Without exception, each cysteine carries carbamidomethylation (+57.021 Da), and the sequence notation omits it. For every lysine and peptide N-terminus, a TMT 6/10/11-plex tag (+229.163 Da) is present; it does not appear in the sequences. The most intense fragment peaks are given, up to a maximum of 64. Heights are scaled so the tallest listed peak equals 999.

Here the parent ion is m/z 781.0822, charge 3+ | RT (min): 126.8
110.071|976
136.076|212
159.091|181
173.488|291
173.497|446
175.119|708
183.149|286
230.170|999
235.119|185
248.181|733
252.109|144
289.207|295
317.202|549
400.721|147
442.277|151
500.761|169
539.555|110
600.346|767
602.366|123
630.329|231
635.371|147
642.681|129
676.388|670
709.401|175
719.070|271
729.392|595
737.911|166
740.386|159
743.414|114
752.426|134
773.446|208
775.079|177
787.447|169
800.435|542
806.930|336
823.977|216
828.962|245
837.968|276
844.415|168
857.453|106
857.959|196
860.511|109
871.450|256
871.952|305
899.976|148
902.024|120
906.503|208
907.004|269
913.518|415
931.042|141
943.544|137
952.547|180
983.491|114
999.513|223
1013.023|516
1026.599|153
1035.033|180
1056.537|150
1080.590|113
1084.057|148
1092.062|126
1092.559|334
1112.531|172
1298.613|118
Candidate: SPESVALIWERDEPGTAVR (confident, 99%)
Modified residues: only the fixed ones
Molecular formula: C100[13C]4H166N27[15N]O33
Calculated monoisotopic mass: 2340.2277 Da
Precursor error: -1.2 ppm
Matched intensity: 46%
Bond coverage: 12 of 18
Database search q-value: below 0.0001
Precursor neutral mass: 2340.225 Da
Order not shown by the fragments: P2-E3, W9-E10, P14-V18
Marked peaks:
110.071|976 <?>
136.076|212 <?>
159.091|181 <immonium W>
173.488|291 <?>
173.497|446 <?>
175.119|708 <y1>
183.149|286 <?>
230.170|999 <whole tag>
235.119|185 <?>
248.181|733 <?>
252.109|144 <?>
289.207|295 <a1>
317.202|549 <b1>
400.721|147 <?>
442.277|151 <?>
500.761|169 <y9++>
539.555|110 <?>
600.346|767 <y6>
602.366|123 <?>
630.329|231 <b4>
635.371|147 <?>
642.681|129 <?>
676.388|670 <?>
709.401|175 <?>
719.070|271 <?>
729.392|595 <b5>
737.911|166 <?>
740.386|159 <?>
743.414|114 <?>
752.426|134 <?>
773.446|208 <?>
775.079|177 <precursor-H2O+++>
787.447|169 <?>
800.435|542 <b6>
806.930|336 <b12++>
823.977|216 <?>
828.962|245 <?>
837.968|276 <?>
844.415|168 <y8>
857.453|106 <?>
857.959|196 <?>
860.511|109 <?>
871.450|256 <b13++>
871.952|305 <b13++ iso1>
899.976|148 <y16++>
902.024|120 <?>
906.503|208 <?>
907.004|269 <?>
913.518|415 <b7>
931.042|141 <?>
943.544|137 <?>
952.547|180 <?>
983.491|114 <y9-NH3>
999.513|223 <?>
1013.023|516 <y18++>
1026.599|153 <b8>
1035.033|180 <?>
1056.537|150 <?>
1080.590|113 <?>
1084.057|148 <b18++>
1092.062|126 <?>
1092.559|334 <?>
1112.531|172 <y10-NH3>
1298.613|118 <y11-NH3>

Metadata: The sample was taken from Sus scrofa domesticus. Enzymatic digestion was performed using trypsin. Fragment spectra were generated by HCD and measured on Orbitrap Fusion.